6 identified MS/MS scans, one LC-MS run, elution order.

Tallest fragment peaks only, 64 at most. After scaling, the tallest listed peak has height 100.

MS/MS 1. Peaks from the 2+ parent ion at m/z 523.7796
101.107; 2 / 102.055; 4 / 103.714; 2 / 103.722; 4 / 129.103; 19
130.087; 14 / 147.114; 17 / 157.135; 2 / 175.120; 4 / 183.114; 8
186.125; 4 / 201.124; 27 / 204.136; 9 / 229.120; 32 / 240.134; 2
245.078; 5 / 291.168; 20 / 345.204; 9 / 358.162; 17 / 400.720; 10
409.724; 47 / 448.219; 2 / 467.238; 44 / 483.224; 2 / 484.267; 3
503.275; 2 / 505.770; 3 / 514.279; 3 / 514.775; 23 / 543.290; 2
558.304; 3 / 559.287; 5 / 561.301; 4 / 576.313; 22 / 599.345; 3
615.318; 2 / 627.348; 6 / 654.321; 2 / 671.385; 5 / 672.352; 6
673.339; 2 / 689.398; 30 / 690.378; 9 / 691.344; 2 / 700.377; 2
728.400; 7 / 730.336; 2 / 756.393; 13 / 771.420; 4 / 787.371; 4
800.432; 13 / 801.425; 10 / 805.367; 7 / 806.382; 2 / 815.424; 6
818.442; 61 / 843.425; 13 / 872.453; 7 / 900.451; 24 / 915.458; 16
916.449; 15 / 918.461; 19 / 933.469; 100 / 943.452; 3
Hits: {"LDEIRESGK": 0.99}
Mods: none
Theoretical neutral mass: 1045.5404 Da
Bonds covered: 8 of 8
Ion assignments:
101.107; 2 = imm. K / 102.055; 4 = imm. E / 103.714; 2 = ? / 103.722; 4 = ? / 129.103; 19 = y1-H2O
130.087; 14 = y1-NH3 / 147.114; 17 = y1 / 157.135; 2 = ? / 175.120; 4 = ? / 183.114; 8 = ?
186.125; 4 = y2-H2O / 201.124; 27 = a2 / 204.136; 9 = y2 / 229.120; 32 = b2 / 240.134; 2 = ?
245.078; 5 = int DE / 291.168; 20 = y3 / 345.204; 9 = y6^2 / 358.162; 17 = b3 / 400.720; 10 = y7-H2O^2
409.724; 47 = y7^2 / 448.219; 2 = ? / 467.238; 44 = y8^2 / 483.224; 2 = ? / 484.267; 3 = ?
503.275; 2 = ? / 505.770; 3 = ? / 514.279; 3 = ? / 514.775; 23 = precursor-H2O^2 / 543.290; 2 = ?
558.304; 3 = y5-H2O / 559.287; 5 = y5-NH3 / 561.301; 4 = ? / 576.313; 22 = y5 / 599.345; 3 = ?
615.318; 2 = ? / 627.348; 6 = b5 / 654.321; 2 = ? / 671.385; 5 = y6-H2O / 672.352; 6 = ?
673.339; 2 = ? / 689.398; 30 = y6 / 690.378; 9 = ? / 691.344; 2 = ? / 700.377; 2 = ?
728.400; 7 = a6 / 730.336; 2 = ? / 756.393; 13 = b6 / 771.420; 4 = ? / 787.371; 4 = ?
800.432; 13 = y7-H2O / 801.425; 10 = ? / 805.367; 7 = ? / 806.382; 2 = ? / 815.424; 6 = ?
818.442; 61 = y7 / 843.425; 13 = b7 / 872.453; 7 = a8 / 900.451; 24 = b8 / 915.458; 16 = y8-H2O
916.449; 15 = y8-NH3 / 918.461; 19 = ? / 933.469; 100 = y8 / 943.452; 3 = ?

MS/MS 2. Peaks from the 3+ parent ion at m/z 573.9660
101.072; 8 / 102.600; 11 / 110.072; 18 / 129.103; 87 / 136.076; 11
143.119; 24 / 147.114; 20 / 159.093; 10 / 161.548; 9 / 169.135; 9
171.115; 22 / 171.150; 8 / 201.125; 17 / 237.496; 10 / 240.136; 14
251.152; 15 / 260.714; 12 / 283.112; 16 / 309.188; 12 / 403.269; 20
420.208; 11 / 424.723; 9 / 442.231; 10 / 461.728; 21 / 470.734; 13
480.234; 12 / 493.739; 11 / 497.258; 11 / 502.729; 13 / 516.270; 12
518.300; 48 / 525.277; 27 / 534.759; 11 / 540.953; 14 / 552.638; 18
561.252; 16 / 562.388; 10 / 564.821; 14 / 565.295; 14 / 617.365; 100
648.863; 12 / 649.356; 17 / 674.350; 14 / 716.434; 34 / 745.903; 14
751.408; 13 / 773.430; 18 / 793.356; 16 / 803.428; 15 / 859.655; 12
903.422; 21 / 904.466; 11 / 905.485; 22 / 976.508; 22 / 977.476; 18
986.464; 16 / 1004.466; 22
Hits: {"M[Oxidation]YLHLGGDTVVDQKK": 0.90}
Mods: oxidation on M1
Theoretical neutral mass: 1718.8662 Da
Bonds covered: 8 of 14
Ion assignments:
101.072; 8 = imm. Q / 102.600; 11 = ? / 110.072; 18 = imm. H / 129.103; 87 = y1-H2O / 136.076; 11 = imm. Y
143.119; 24 = ? / 147.114; 20 = y1 / 159.093; 10 = ? / 161.548; 9 = ? / 169.135; 9 = ?
171.115; 22 = ? / 171.150; 8 = ? / 201.125; 17 = ? / 237.496; 10 = ? / 240.136; 14 = ?
251.152; 15 = ? / 260.714; 12 = ? / 283.112; 16 = a2 / 309.188; 12 = y5^2 / 403.269; 20 = y3
420.208; 11 = ? / 424.723; 9 = ? / 442.231; 10 = int VVDQ / 461.728; 21 = ? / 470.734; 13 = ?
480.234; 12 = ? / 493.739; 11 = ? / 497.258; 11 = b4-CH4SO / 502.729; 13 = b9^2 / 516.270; 12 = ?
518.300; 48 = y4 / 525.277; 27 = ? / 534.759; 11 = ? / 540.953; 14 = ? / 552.638; 18 = precursor-CH4SO^3
561.252; 16 = b4 / 562.388; 10 = ? / 564.821; 14 = ? / 565.295; 14 = ? / 617.365; 100 = y5
648.863; 12 = y12^2 / 649.356; 17 = ? / 674.350; 14 = ? / 716.434; 34 = y6 / 745.903; 14 = ?
751.408; 13 = ? / 773.430; 18 = ? / 793.356; 16 = ? / 803.428; 15 = ? / 859.655; 12 = ?
903.422; 21 = b8 / 904.466; 11 = ? / 905.485; 22 = ? / 976.508; 22 = ? / 977.476; 18 = ?
986.464; 16 = ? / 1004.466; 22 = b9

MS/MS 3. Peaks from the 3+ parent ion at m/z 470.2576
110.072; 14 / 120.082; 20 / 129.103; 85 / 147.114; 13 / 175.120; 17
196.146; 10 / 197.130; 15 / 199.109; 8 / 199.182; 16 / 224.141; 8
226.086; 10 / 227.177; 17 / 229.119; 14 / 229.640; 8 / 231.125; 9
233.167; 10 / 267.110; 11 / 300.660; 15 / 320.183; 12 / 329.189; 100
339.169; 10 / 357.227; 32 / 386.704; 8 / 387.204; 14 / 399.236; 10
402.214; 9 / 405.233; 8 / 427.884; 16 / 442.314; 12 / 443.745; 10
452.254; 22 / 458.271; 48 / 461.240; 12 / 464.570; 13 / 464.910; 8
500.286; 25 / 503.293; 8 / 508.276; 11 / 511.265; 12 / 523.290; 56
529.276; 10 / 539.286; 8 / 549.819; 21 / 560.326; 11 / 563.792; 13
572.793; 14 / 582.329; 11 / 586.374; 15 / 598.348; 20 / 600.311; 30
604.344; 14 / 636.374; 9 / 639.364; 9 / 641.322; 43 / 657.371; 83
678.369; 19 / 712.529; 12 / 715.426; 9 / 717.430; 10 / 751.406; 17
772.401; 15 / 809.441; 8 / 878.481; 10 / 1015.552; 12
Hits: {"[Gln->pyro-Glu]-QIDLAIDPGRAEK": 0.90}
Mods: cyclisation to pyroglutamate on the N-terminus
Theoretical neutral mass: 1407.7358 Da
Bonds covered: 5 of 12
Ion assignments:
110.072; 14 = ? / 120.082; 20 = ? / 129.103; 85 = y1-H2O / 147.114; 13 = y1 / 175.120; 17 = ?
196.146; 10 = ? / 197.130; 15 = a2 / 199.109; 8 = ? / 199.182; 16 = ? / 224.141; 8 = ?
226.086; 10 = ? / 227.177; 17 = ? / 229.119; 14 = ? / 229.640; 8 = ? / 231.125; 9 = ?
233.167; 10 = ? / 267.110; 11 = ? / 300.660; 15 = ? / 320.183; 12 = y6-H2O^2 / 329.189; 100 = y6^2
339.169; 10 = ? / 357.227; 32 = ? / 386.704; 8 = y7^2 / 387.204; 14 = ? / 399.236; 10 = ?
402.214; 9 = ? / 405.233; 8 = ? / 427.884; 16 = ? / 442.314; 12 = ? / 443.745; 10 = ?
452.254; 22 = ? / 458.271; 48 = ? / 461.240; 12 = ? / 464.570; 13 = ? / 464.910; 8 = ?
500.286; 25 = ? / 503.293; 8 = y4 / 508.276; 11 = ? / 511.265; 12 = int PGRAE / 523.290; 56 = ?
529.276; 10 = ? / 539.286; 8 = ? / 549.819; 21 = ? / 560.326; 11 = y5 / 563.792; 13 = ?
572.793; 14 = ? / 582.329; 11 = ? / 586.374; 15 = ? / 598.348; 20 = ? / 600.311; 30 = ?
604.344; 14 = ? / 636.374; 9 = ? / 639.364; 9 = y6-H2O / 641.322; 43 = ? / 657.371; 83 = y6
678.369; 19 = ? / 712.529; 12 = ? / 715.426; 9 = ? / 717.430; 10 = ? / 751.406; 17 = ?
772.401; 15 = y7 / 809.441; 8 = ? / 878.481; 10 = ? / 1015.552; 12 = ?

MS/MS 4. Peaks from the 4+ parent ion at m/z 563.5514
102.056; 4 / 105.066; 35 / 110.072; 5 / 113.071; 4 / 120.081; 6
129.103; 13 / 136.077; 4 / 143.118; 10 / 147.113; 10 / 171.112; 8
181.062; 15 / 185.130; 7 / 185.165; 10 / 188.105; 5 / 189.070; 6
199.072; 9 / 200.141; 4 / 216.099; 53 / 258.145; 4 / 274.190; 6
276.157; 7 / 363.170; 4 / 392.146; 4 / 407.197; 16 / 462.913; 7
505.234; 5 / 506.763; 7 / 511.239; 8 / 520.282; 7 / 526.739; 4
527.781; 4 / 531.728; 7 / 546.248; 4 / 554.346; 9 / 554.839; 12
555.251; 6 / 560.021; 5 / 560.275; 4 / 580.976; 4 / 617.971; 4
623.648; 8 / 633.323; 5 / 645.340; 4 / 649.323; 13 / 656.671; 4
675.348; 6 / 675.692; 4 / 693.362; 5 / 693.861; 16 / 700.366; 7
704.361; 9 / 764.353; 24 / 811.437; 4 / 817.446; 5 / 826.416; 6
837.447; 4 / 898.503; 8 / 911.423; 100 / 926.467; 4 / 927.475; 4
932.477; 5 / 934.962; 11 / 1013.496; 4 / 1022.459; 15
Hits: {"VALVPDHFTPNKDIASAEQAK": 0.90}
Mods: none
Theoretical neutral mass: 2250.1644 Da
Bonds covered: 8 of 20
Ion assignments:
102.056; 4 = imm. E / 105.066; 35 = ? / 110.072; 5 = imm. H / 113.071; 4 = ? / 120.081; 6 = imm. F
129.103; 13 = y1-H2O / 136.077; 4 = ? / 143.118; 10 = a2 / 147.113; 10 = y1 / 171.112; 8 = b2
181.062; 15 = ? / 185.130; 7 = ? / 185.165; 10 = ? / 188.105; 5 = ? / 189.070; 6 = ?
199.072; 9 = ? / 200.141; 4 = y2-H2O / 216.099; 53 = ? / 258.145; 4 = ? / 274.190; 6 = ?
276.157; 7 = ? / 363.170; 4 = ? / 392.146; 4 = ? / 407.197; 16 = ? / 462.913; 7 = ?
505.234; 5 = ? / 506.763; 7 = ? / 511.239; 8 = ? / 520.282; 7 = ? / 526.739; 4 = ?
527.781; 4 = ? / 531.728; 7 = ? / 546.248; 4 = ? / 554.346; 9 = ? / 554.839; 12 = ?
555.251; 6 = ? / 560.021; 5 = ? / 560.275; 4 = ? / 580.976; 4 = ? / 617.971; 4 = ?
623.648; 8 = y17^3 / 633.323; 5 = y6 / 645.340; 4 = ? / 649.323; 13 = ? / 656.671; 4 = y18^3
675.348; 6 = ? / 675.692; 4 = ? / 693.362; 5 = ? / 693.861; 16 = ? / 700.366; 7 = ?
704.361; 9 = y7 / 764.353; 24 = ? / 811.437; 4 = ? / 817.446; 5 = y8 / 826.416; 6 = ?
837.447; 4 = ? / 898.503; 8 = ? / 911.423; 100 = ? / 926.467; 4 = y17-NH3^2 / 927.475; 4 = ?
932.477; 5 = y9 / 934.962; 11 = y17^2 / 1013.496; 4 = ? / 1022.459; 15 = ?
Looks chimeric with: SQFDEIMEK (2+, m/z 563.76): b2 = 216.099 | y2 = 276.157 | b3 = 363.170 | y3 = 407.197 | y4 = 520.282 | y5 = 649.323 | y6 = 764.353 | y7 = 911.423

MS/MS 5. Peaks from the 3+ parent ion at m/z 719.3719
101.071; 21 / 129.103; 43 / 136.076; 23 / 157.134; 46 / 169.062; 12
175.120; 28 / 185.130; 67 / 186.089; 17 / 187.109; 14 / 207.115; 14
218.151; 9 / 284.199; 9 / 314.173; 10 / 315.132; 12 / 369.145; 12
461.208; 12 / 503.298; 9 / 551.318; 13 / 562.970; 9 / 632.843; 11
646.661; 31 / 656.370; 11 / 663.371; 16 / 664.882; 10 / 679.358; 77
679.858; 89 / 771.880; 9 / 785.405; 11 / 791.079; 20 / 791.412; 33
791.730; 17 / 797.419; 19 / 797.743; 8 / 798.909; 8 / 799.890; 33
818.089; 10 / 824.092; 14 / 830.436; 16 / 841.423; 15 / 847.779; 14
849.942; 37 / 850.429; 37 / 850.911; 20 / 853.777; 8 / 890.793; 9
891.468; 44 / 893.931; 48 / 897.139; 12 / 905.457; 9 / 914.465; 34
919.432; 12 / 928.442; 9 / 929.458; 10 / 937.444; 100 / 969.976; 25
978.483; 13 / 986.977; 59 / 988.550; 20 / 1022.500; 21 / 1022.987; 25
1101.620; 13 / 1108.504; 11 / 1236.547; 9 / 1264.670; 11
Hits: {"DVVM[Oxidation]VGSSTPLYPEAFKGSR": 0.90}
Mods: oxidation on M4
Theoretical neutral mass: 2155.0620 Da
Bonds covered: 6 of 19
Ion assignments:
101.071; 21 = ? / 129.103; 43 = ? / 136.076; 23 = imm. Y / 157.134; 46 = ? / 169.062; 12 = ?
175.120; 28 = y1 / 185.130; 67 = ? / 186.089; 17 = ? / 187.109; 14 = a2 / 207.115; 14 = ?
218.151; 9 = ? / 284.199; 9 = ? / 314.173; 10 = b3 / 315.132; 12 = ? / 369.145; 12 = ?
461.208; 12 = b4 / 503.298; 9 = ? / 551.318; 13 = ? / 562.970; 9 = ? / 632.843; 11 = y11^2
646.661; 31 = ? / 656.370; 11 = ? / 663.371; 16 = ? / 664.882; 10 = ? / 679.358; 77 = ?
679.858; 89 = ? / 771.880; 9 = ? / 785.405; 11 = ? / 791.079; 20 = ? / 791.412; 33 = ?
791.730; 17 = ? / 797.419; 19 = ? / 797.743; 8 = ? / 798.909; 8 = y15^2 / 799.890; 33 = ?
818.089; 10 = ? / 824.092; 14 = ? / 830.436; 16 = ? / 841.423; 15 = ? / 847.779; 14 = ?
849.942; 37 = ? / 850.429; 37 = ? / 850.911; 20 = ? / 853.777; 8 = ? / 890.793; 9 = ?
891.468; 44 = y8 / 893.931; 48 = ? / 897.139; 12 = ? / 905.457; 9 = ? / 914.465; 34 = ?
919.432; 12 = ? / 928.442; 9 = ? / 929.458; 10 = ? / 937.444; 100 = ? / 969.976; 25 = ?
978.483; 13 = ? / 986.977; 59 = ? / 988.550; 20 = ? / 1022.500; 21 = ? / 1022.987; 25 = ?
1101.620; 13 = ? / 1108.504; 11 = ? / 1236.547; 9 = ? / 1264.670; 11 = y11

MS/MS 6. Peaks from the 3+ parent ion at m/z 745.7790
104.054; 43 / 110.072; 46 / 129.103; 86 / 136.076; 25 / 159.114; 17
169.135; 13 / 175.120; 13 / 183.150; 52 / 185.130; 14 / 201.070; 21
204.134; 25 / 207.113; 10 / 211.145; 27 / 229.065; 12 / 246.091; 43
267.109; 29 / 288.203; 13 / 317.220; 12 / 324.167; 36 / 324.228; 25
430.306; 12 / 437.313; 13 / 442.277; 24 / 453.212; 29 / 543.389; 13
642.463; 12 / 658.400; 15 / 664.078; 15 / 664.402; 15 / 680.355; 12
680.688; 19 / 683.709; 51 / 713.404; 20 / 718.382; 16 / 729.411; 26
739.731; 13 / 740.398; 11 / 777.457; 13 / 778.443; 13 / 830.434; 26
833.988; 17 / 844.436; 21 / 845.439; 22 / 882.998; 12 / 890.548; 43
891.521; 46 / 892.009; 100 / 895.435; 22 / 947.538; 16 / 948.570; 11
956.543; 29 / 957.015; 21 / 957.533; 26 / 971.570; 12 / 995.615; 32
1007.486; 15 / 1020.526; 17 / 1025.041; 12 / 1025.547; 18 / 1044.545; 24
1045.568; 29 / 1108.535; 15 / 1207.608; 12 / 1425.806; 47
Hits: {"MNPILLKPTGQANSQVILLGK": 0.90}
Mods: none
Theoretical neutral mass: 2234.2821 Da
Bonds covered: 10 of 20
Ion assignments:
104.054; 43 = imm. M / 110.072; 46 = ? / 129.103; 86 = y1-H2O / 136.076; 25 = ? / 159.114; 17 = y3^2
169.135; 13 = ? / 175.120; 13 = ? / 183.150; 52 = ? / 185.130; 14 = ? / 201.070; 21 = ?
204.134; 25 = y2 / 207.113; 10 = ? / 211.145; 27 = ? / 229.065; 12 = b2-NH3 / 246.091; 43 = b2
267.109; 29 = ? / 288.203; 13 = ? / 317.220; 12 = y3 / 324.167; 36 = ? / 324.228; 25 = int PIL
430.306; 12 = y4 / 437.313; 13 = int PILL / 442.277; 24 = ? / 453.212; 29 = ? / 543.389; 13 = y5
642.463; 12 = y6 / 658.400; 15 = ? / 664.078; 15 = y19^3 / 664.402; 15 = ? / 680.355; 12 = ?
680.688; 19 = ? / 683.709; 51 = ? / 713.404; 20 = y14^2 / 718.382; 16 = ? / 729.411; 26 = ?
739.731; 13 = ? / 740.398; 11 = ? / 777.457; 13 = y15^2 / 778.443; 13 = ? / 830.434; 26 = ?
833.988; 17 = y16^2 / 844.436; 21 = ? / 845.439; 22 = ? / 882.998; 12 = ? / 890.548; 43 = y17^2
891.521; 46 = ? / 892.009; 100 = ? / 895.435; 22 = ? / 947.538; 16 = ? / 948.570; 11 = ?
956.543; 29 = ? / 957.015; 21 = ? / 957.533; 26 = ? / 971.570; 12 = ? / 995.615; 32 = y19^2
1007.486; 15 = ? / 1020.526; 17 = ? / 1025.041; 12 = ? / 1025.547; 18 = ? / 1044.545; 24 = ?
1045.568; 29 = ? / 1108.535; 15 = ? / 1207.608; 12 = ? / 1425.806; 47 = y14
Looks chimeric with: SVHEPLQTGLKSIDGMVPIGR (3+, m/z 745.40): y1 = 175.120 | b3 = 324.167 | y4 = 442.277 | b4 = 453.212 | y7 = 729.411 | y8 = 844.436

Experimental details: Taxon: Acididesulfobacillus acetoxydans. Acididesulfobacillus acetoxydans, an acidophilic sulfate reducer, was grown with nitrate or sulfate as electron acceptor to find enzymes of dissimilatory nitrate reduction to ammonium. Comparative proteomics of four biological replicates per condition was performed. Sample details: strain: DSM 29876; material: cells; medium: anoxic basal medium with glycerol and yeast extract; time: mid-exponential phase; treatment: sulfate as electron acceptor (20 mM sulfate). Digestion of the proteins employed trypsin. Instrument and fragmentation method: Orbitrap Exploris 480, HCD.